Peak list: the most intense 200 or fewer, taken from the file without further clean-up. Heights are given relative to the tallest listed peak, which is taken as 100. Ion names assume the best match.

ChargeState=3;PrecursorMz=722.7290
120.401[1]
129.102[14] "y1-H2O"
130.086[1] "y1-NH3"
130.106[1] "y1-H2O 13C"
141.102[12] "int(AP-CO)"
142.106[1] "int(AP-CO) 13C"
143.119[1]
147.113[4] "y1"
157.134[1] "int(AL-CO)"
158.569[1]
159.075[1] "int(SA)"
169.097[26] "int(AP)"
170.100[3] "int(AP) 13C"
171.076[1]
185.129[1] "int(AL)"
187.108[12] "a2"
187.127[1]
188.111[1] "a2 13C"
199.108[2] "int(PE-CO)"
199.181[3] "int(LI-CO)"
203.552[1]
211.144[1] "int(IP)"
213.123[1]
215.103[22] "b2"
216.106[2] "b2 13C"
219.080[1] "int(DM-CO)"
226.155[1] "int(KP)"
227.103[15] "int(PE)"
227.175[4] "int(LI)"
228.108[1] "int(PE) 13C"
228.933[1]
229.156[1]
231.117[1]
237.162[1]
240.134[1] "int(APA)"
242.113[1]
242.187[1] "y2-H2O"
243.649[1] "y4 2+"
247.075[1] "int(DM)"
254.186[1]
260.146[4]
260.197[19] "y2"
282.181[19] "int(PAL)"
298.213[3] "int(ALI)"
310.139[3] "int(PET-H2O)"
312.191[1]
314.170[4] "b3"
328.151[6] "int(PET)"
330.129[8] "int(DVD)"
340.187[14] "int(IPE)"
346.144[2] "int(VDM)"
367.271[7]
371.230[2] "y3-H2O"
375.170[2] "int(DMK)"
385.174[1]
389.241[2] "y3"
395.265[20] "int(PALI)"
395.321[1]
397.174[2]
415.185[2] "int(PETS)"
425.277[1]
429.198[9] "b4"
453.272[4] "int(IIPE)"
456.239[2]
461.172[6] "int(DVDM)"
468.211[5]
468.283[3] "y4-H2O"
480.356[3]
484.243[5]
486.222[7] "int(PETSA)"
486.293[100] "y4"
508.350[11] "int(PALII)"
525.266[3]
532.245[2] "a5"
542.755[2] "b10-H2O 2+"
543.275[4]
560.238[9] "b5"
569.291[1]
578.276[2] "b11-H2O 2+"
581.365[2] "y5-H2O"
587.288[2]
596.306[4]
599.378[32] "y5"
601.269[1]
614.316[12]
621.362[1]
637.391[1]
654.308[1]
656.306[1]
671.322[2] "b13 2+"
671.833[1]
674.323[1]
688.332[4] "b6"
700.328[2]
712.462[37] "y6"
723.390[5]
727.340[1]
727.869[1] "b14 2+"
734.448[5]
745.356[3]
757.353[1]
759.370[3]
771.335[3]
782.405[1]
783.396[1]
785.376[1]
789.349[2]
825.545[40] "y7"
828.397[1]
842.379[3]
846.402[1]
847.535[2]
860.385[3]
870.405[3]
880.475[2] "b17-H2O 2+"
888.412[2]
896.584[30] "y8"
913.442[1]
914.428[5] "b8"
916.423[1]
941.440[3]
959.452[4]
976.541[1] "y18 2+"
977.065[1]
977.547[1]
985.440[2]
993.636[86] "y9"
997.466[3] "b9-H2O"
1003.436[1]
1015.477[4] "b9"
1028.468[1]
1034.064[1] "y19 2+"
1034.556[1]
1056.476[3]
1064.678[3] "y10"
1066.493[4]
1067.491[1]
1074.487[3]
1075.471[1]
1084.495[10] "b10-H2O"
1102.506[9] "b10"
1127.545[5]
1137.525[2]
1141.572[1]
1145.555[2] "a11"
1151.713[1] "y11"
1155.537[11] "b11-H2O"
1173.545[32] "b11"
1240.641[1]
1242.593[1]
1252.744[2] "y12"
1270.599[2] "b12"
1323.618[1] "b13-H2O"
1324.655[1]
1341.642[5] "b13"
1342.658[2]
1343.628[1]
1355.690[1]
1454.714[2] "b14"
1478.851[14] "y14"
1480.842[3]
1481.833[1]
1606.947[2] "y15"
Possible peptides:
1. VDVDMKPETSAPALIIPEIK [99%]
Modifications: none | Explained intensity: 82% | Backbone bonds with an ion: 18 of 19 | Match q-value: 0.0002 | Protein: Serine/threonine-protein phosphatase 4 regulatory subunit 2-like (LOC113495700, A0A7E5VPX8) | Residues: 277-296 | Species: Trichoplusia ni | Residues the ladder does not order: P7-E8

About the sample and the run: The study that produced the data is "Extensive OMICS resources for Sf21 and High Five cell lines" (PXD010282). The study covers Spodoptera frugiperda and Trichoplusia ni. Sample details: strain: High Five; material: cells; extract: tryptic peptides, high pH reversed-phase prefractionated; method: MaxQuant Andromeda peak list, HCD FTMS. The peptides result from digestion with trypsin. Charge deconvolution was applied to those fragments whose charge was readable.